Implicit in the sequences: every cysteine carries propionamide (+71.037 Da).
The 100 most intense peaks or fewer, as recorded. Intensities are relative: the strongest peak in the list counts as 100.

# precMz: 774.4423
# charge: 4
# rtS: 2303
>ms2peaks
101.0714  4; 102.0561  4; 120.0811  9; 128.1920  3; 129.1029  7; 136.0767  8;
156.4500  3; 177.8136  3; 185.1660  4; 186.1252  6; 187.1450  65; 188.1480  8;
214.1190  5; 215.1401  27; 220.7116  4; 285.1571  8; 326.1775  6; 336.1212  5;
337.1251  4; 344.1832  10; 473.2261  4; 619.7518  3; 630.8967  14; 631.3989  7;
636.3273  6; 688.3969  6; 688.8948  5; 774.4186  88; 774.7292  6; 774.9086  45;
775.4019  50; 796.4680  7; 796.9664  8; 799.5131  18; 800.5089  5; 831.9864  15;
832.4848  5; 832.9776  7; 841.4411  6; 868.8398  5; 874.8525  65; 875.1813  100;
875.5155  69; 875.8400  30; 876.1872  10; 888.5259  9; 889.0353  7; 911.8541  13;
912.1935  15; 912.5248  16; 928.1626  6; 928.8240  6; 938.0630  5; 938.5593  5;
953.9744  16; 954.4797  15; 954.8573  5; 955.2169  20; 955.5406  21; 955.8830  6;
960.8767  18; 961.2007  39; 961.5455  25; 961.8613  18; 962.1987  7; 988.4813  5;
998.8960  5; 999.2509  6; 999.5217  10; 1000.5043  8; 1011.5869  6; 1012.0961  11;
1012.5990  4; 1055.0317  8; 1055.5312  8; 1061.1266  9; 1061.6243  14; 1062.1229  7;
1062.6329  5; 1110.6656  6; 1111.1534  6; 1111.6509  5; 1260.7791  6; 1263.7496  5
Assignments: 799.5131 y7, 1260.7791 y11, 630.8967 y11^2, 796.4680 y14^2 +TTE, 831.9864 y15^2 +A, 888.5259 y16^2 +L, 938.0630 y17^2 +V, 1011.5869 y18^2 +F, 1061.1266 y19^2 +V, 1110.6656 y20^2 +V, 874.8525 y24^3, 960.8767 y26^3 +EE, 215.1401 b2 +TL, 344.1832 b3 +E, 473.2261 b4 +E, 326.1775 b3-H2O, 187.1450 a2, 102.0561 imm. E, 120.0811 imm. F, 188.1480 a2+i, 631.3989 y11^2+i, 796.9664 y14^2+i, 832.4848 y15^2+i, 875.1813 y24^3+i, 875.5155 y24^3+2i, 889.0353 y16^2+i, 938.5593 y17^2+i, 1012.0961 y18^2+i, 1012.5990 y18^2+2i, 1061.6243 y19^2+i, 1062.1229 y19^2+2i, 1062.6329 y19^2+3i
Rank 1: TLEEPPAHVVFVLATTEPHKVPLTILSR - 0.90
Modifications: none; Chemical formula: C143H232N36O40; Precursor error: +5.6 ppm; Matched intensity: 47%; Backbone bonds with an ion: 12 of 27; Source protein: DNA-directed DNA polymerase (SAMN02745219_02095, A0A1M6HTT2); Protein positions: 142-169; Neutral mass: 3093.740 Da

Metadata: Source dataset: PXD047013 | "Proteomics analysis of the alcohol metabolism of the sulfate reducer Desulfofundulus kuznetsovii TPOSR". Species sampled: Desulfofundulus sp. TPOSR. Peptides were produced with trypsin as the protease. Acquisition details: instrument Orbitrap Exploris 480, fragmentation HCD.